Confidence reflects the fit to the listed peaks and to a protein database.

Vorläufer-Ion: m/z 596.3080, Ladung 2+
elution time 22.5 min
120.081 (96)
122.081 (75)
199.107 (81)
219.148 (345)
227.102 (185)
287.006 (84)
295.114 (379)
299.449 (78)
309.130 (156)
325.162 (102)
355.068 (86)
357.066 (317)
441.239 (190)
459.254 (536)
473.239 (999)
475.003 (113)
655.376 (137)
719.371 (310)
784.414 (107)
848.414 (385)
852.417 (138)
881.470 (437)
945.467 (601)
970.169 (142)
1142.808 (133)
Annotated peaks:
  459.254 y(4)
  719.371 y(6)
  848.414 y(7)
  945.467 y(8)
  473.239 b(4)
  441.239 y(4)-H2O
  655.376 y(6)-CH4SO
  784.414 y(7)-CH4SO
  881.470 y(8)-CH4SO
  219.148 a(2)
  199.107 int. PE-CO
  227.102 int. PE
  120.081 imm F
Peptide call: FVPEIM(ox)PQSK (probable)
Precursor mass error: +0.8 ppm; Matched intensity: 71%; Bonds covered: 4 of 9; Protein match: NAD-dependent histone deacetylase Sir2 (SS50377_11414, V6LV53)

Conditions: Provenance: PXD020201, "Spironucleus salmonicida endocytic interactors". This sample is of Spironucleus salmonicida origin. The sample: extract: native anti-HA co-immunoprecipitation eluate. The protease used was trypsin. Instrument for these spectra: Orbitrap Fusion Lumos.